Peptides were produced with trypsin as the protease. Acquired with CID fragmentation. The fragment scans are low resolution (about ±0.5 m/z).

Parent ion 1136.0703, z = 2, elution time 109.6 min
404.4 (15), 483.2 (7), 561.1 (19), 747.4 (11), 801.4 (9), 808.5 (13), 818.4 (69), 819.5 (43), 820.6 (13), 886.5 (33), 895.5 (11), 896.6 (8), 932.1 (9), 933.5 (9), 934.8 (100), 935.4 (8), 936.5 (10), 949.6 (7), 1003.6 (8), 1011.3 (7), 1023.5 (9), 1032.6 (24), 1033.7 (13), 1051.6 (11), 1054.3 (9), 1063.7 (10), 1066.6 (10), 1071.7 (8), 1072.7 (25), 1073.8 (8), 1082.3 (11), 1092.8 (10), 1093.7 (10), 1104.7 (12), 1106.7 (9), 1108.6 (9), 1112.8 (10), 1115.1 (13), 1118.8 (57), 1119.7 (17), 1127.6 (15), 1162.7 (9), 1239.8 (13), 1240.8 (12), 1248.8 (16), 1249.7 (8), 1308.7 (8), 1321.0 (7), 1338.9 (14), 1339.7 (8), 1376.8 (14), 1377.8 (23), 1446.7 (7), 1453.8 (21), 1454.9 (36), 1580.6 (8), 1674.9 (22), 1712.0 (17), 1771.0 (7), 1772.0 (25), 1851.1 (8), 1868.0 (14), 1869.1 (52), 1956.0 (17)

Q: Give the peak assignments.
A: y7 at 747.4, y8 at 818.4, y9 at 933.5, y10 at 1032.6, y12 at 1248.8, y14 at 1376.8, y18 at 1771.0, y19 at 1868.0, y19^2 at 934.8, b2 at 404.4, b6 at 808.5, b7 at 895.5, b9 at 1023.5, b11 at 1239.8, b12 at 1338.9, b13 at 1453.8, y8-NH3 at 801.4, y15-NH3 at 1446.7, b3-H2O at 483.2, b10-H2O at 1092.8, b12-H2O at 1321.0, y8 M+1 at 819.5, b7 M+1 at 896.6, y10 M+1 at 1033.7, b11 M+1 at 1240.8, y12 M+1 at 1249.7

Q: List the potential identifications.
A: [TMT6plex]-SSPPPLSGASEVDAGELGSER
Assignment confidence: 0.99

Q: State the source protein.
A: Protein C-mannosyl-transferase DPY19L1 (Dpy19l1, A6X919), residues 22 to 42.

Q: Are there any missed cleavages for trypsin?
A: No missed sites.